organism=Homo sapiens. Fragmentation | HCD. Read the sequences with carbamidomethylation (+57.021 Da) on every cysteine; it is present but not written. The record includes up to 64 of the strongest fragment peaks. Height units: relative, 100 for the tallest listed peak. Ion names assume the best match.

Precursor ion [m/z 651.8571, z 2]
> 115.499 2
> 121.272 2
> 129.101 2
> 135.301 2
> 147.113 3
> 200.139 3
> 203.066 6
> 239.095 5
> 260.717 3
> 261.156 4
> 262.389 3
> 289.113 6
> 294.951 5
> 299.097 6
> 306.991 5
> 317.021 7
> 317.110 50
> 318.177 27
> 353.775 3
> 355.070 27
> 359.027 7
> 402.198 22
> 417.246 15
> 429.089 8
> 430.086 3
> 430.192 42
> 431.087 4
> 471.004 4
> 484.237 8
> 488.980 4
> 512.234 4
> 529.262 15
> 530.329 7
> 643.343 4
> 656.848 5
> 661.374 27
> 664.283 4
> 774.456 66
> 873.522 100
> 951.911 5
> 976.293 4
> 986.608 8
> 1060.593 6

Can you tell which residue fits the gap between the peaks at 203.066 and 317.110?
The distance between the peaks is 114.044, which fits the residue mass of asparagine (N), 114.043.

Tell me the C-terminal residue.
That is lysine (K).

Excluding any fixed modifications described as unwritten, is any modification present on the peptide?
No, there is none to report.

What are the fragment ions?
- y1 +K, 147.113
- y2 +N, 261.156
- y3 +G, 318.177
- y4 +V, 417.246
- y5 +L, 530.329
- y6 +M, 661.374
- y7 +I, 774.456
- y8 +V, 873.522
- y9 +I, 986.608
- b2 +DS, 203.066
- b3 +N, 317.110
- b4 +I, 430.192
- b5 +V, 529.262
- y1-H2O, 129.101
- b3-H2O, 299.097
- b5-NH3, 512.234
- a3, 289.113
- a4, 402.198
- precursor-NH3^2+, 643.343

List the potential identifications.
DSNIVIMLVGNK (0.99)

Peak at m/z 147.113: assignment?
The identity of the m/z 147.113 peak is y1: the last residue (K), charge 1+.

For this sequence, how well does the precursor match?
The theoretical value, m/z 651.8579, yields a relative error of -1.3 ppm.

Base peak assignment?
Ion y8 is the peak at m/z 873.522: the last 8 residues (VIMLVGNK), charge 1+.